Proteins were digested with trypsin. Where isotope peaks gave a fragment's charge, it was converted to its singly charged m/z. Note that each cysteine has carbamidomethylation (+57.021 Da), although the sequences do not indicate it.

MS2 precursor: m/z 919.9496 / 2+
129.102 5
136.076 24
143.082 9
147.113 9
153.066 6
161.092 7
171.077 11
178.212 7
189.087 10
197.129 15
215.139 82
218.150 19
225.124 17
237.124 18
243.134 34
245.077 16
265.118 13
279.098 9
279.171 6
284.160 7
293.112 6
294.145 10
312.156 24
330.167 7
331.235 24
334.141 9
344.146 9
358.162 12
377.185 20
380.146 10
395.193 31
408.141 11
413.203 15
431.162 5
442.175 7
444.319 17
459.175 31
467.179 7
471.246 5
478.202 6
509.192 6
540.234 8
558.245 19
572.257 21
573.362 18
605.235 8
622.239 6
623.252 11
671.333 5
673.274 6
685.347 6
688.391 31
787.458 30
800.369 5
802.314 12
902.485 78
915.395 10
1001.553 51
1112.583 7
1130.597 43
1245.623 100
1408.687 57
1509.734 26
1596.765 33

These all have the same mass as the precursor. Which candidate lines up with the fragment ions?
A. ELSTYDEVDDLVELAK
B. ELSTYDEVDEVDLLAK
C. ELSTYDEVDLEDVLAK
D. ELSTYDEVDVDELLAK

D (ELSTYDEVDVDELLAK).

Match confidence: high, 99%
Peaks accounted for: 129.102 [y1-H2O+] | 136.076 [imm Y] | 147.113 [y1+] | 161.092 [ST-CO internal] | 171.077 [ST-H2O internal] | 189.087 [ST internal] | 215.139 [a2+] | 218.150 [y2+] | 225.124 [b2-H2O+] | 237.124 [TY-CO internal] | 243.134 [b2+] | 245.077 [DE internal] | 265.118 [TY internal] | 279.098 [YD internal] | 312.156 [b3-H2O+] | 330.167 [b3+] | 331.235 [y3+] | 344.146 [DEV internal] | 358.162 [DEL internal] | 380.146 [TYD internal] | 408.141 [YDE internal] | 413.203 [b4-H2O+] | 444.319 [y4+] | 459.175 [DEVD internal] | 467.179 [STYD internal] | 471.246 [DELL internal] | 509.192 [TYDE internal] | 573.362 [y5+] | 688.391 [y6+] | 787.458 [y7+] | 902.485 [y8+] | 1001.553 [y9+] | 1112.583 [y10-H2O+] | 1130.597 [y10+] | 1245.623 [y11+] | 1408.687 [y12+] | 1509.734 [y13+] | 1596.765 [y14+]